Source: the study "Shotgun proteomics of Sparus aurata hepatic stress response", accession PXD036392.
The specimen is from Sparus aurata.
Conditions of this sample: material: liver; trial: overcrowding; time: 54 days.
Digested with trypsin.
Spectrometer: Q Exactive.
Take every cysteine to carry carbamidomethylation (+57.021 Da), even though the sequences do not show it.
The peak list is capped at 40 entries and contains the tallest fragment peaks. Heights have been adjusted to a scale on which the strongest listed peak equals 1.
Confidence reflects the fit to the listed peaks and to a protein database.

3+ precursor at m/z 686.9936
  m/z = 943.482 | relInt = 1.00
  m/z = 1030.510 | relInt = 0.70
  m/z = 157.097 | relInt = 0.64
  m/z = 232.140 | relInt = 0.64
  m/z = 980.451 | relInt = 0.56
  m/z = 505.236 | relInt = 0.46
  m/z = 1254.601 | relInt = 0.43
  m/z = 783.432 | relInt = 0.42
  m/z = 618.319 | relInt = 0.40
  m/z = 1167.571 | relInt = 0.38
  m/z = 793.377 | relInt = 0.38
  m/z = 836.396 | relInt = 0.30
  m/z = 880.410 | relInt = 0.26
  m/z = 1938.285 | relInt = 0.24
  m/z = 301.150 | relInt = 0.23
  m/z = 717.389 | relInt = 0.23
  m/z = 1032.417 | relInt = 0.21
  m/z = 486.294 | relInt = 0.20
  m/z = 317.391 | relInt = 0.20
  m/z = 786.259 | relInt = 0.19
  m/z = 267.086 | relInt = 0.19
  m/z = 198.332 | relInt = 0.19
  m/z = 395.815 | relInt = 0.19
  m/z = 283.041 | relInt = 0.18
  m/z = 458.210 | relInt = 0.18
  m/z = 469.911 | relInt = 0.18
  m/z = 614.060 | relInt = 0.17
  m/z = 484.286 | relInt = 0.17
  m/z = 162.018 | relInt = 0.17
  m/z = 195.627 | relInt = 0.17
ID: VGGSSSSSGVSHSPEVLGTDGR
ID confidence: firm, 99%
Formula: C82H135N27O35 | Precursor error: -1.2 ppm | Share of listed intensity explained: 61% | Cleavages seen: 12 of 21 | Protein match: Ig-like domain-containing protein (A0A671Z3X6) | Residues: 55-76 | Residues the ladder does not order: G3-S4, S6-V10, P14-E15, G18-D20, G21-R22
Fragment matches: 157.097 [b2], 232.140 [y2], 301.150 [b4], 505.236 [y5], 618.319 [y6], 717.389 [y7], 836.396 [y17 2+], 943.482 [y9], 980.451 [y21 2+], 1030.510 [y10], 1167.571 [y11], 1254.601 [y12]